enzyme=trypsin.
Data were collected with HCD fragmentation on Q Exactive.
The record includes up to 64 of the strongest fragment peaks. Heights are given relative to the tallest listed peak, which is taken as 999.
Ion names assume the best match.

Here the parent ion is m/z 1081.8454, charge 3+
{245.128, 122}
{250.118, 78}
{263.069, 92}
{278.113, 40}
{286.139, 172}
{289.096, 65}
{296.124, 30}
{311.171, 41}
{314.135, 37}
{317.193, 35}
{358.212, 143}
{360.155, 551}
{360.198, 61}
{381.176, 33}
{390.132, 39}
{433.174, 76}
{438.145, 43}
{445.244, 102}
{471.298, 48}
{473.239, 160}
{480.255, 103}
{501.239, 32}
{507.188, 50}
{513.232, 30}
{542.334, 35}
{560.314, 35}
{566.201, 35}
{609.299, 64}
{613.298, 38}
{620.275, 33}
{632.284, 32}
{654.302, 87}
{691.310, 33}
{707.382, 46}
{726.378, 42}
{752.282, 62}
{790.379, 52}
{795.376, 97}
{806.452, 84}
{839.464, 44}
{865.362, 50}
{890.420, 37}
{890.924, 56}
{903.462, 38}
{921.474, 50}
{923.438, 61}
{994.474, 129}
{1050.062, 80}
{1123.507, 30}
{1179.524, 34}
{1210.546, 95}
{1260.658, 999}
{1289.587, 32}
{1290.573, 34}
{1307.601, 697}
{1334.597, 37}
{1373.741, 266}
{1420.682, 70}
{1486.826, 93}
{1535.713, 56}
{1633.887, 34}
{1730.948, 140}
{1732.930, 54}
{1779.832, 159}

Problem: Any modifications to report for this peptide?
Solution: Yes, this peptide has carbamidomethylation on C3.

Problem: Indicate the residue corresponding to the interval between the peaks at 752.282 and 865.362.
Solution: Difference 113.080, in line with leucine or isoleucine (L/I) (residue mass 113.084).

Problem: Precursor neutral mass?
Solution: With 1.00728 as the proton mass, (m/z − 1.00728) × 3 = 3242.514 Da.

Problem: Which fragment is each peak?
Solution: 250.118 -> a2, 278.113 -> b2, 296.124 -> int(PSE-H2O), 314.135 -> int(PSE), 317.193 -> y3, 358.212 -> int(LPF), 360.155 -> int(PFD), 438.145 -> b3, 473.239 -> int(LPFD), 480.255 -> y4, 513.232 -> int(PSEAQ), 566.201 -> b4, 609.299 -> y5, 654.302 -> y11^2, 752.282 -> b5, 795.376 -> y6, 865.362 -> b6, 890.420 -> y15^2, 890.924 -> y15^2+i, 923.438 -> y7, 994.474 -> y8, 1123.507 -> y9, 1179.524 -> b9, 1210.546 -> y10, 1289.587 -> y11-H2O, 1290.573 -> y11-NH3, 1307.601 -> y11, 1420.682 -> y12, 1535.713 -> y13, 1779.832 -> y15

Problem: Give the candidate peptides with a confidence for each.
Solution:
1) NYC(+57.02)QWLSNLTALPFDLPSEAQWEYAAR, probability 0.99
Further peaks fit a co-eluting peptide: AVDM(+15.99)PFLLPIEDVFSIQGR, charge 2, m/z 1082.06; its peaks: 286.139 -> b3, 360.198 -> y3, 433.174 -> b4, 560.314 -> y5, 707.382 -> y6, 790.379 -> b7, 806.452 -> y7, 903.462 -> b8, 921.474 -> y8, 1260.658 -> y11, 1373.741 -> y12, 1486.826 -> y13, 1633.887 -> y14, 1730.948 -> y15